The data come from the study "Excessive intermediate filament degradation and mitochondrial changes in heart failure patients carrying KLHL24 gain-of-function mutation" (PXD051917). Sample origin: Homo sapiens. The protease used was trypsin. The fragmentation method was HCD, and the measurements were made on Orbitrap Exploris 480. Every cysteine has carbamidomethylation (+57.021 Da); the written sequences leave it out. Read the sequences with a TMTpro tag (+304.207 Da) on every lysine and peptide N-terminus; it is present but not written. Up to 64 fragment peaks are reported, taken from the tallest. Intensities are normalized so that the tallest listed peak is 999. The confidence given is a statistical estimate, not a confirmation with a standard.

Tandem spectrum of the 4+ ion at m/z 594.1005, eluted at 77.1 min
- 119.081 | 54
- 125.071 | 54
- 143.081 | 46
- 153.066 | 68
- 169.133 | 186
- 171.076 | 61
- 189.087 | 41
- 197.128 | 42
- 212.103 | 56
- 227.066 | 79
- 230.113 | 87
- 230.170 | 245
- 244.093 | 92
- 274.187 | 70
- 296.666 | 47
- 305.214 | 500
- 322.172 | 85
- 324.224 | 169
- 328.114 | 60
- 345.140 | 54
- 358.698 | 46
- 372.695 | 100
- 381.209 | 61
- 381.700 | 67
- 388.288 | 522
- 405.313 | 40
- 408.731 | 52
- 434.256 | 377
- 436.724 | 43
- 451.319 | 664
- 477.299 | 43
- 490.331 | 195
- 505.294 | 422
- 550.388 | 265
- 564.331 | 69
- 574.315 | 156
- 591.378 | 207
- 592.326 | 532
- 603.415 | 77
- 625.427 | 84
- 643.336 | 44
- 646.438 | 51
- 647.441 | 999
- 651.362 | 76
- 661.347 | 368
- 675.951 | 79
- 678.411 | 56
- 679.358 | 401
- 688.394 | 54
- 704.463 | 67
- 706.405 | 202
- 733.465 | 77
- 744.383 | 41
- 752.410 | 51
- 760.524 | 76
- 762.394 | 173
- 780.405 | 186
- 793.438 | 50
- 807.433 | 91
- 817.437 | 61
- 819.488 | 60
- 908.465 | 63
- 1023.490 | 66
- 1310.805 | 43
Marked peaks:
* 451.319 = y1 +K
* 550.388 = y2 +V
* 647.441 = y3 +P
* 324.224 = y3²⁺
* 760.524 = y4 +L
* 625.427 = y6²⁺ +GK
* 675.951 = y7²⁺ +T
* 733.465 = y8²⁺ +D
* 434.256 = b1 +E
* 505.294 = b2 +A
* 592.326 = b3 +S
* 679.358 = b4 +S
* 780.405 = b5 +T
* 908.465 = b6 +Q
* 1023.490 = b7 +D
* 807.433 = b10²⁺ +TGK
* 574.315 = b3-H2O
* 661.347 = b4-H2O
* 762.394 = b5-H2O
* 477.299 = a2
* 564.331 = a3
* 651.362 = a4
* 752.410 = a5
* 169.133 = internal PV-CO
* 171.076 = internal ST-H2O
* 189.087 = internal ST
* 197.128 = internal PV
* 212.103 = internal TQ-H2O
* 230.113 = internal TQ
* 244.093 = internal QD
* 345.140 = internal TQD
* 490.331 = internal GK
* 591.378 = internal TGK
* 603.415 = internal GKL
* 704.463 = internal TGKL
* 706.405 = internal DTGK
* 305.214 = intact tag
Best hit: EASSTQDTGKLPVK
Reliability: 0.99
Mods: only the fixed ones | Elemental formula: C85[13C]21H180N20[15N]6O33 | Theoretical neutral mass: 2372.3733 Da | Precursor mass error: -0.2 ppm | Share of listed intensity explained: 77% | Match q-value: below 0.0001 | Source protein: Tyrosine-protein kinase CSK (CSK, P41240) | Residues: 338-351 | Protein's organism: Homo sapiens | Neutral mass: 2372.373 Da